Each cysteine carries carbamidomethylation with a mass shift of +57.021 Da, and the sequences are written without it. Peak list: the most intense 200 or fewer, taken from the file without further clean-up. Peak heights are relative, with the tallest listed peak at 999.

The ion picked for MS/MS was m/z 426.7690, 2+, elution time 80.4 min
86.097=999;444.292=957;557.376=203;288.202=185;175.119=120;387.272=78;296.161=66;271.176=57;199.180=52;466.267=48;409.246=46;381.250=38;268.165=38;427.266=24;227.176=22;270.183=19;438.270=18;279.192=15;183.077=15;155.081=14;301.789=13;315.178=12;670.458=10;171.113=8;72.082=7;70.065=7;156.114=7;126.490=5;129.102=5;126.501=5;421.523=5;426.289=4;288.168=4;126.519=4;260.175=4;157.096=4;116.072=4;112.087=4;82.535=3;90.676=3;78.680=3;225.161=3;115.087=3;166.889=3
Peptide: (-17.03)-QALLGVLR - 99%
Molecular formula: C39H69N11O10
Error: +0.7 ppm
Bonds covered: 6 of 7
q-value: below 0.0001
From protein: SEC7 domain-containing protein (SMACR_09048, A0A8S8ZE57)
Residues: 1844-1851
Species: Sordaria macrospora
Residues whose order the peaks leave open: Q1-A2
Explained peaks: 72.082: imm V, 86.097: imm L/I, 112.087: imm R-NH3, 129.102: int(GV-CO), 155.081: a2, 157.096: int(GV), 171.113: int(LG), 175.119: y1, 183.077: b2, 199.180: int(LL-CO), 227.176: int(LL), 268.165: a3, 270.183: int(LGV), 271.176: y2-NH3, 279.192: y5^2+, 288.202: y2, 296.161: b3, 381.250: a4, 387.272: y3, 409.246: b4, 438.270: a5, 444.292: y4, 466.267: b5, 557.376: y5, 670.458: y6

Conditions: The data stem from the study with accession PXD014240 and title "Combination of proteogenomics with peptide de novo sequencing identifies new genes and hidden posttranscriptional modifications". Sample from Sordaria macrospora. Experimental condition: strain: R19027 (wild type); genotype: wild type; genome: PRJNA391581; material: mycelium; time: 7 days; medium: BMM liquid medium; method: trypsin digestion, pH 8. Peptides were produced with trypsin as the protease.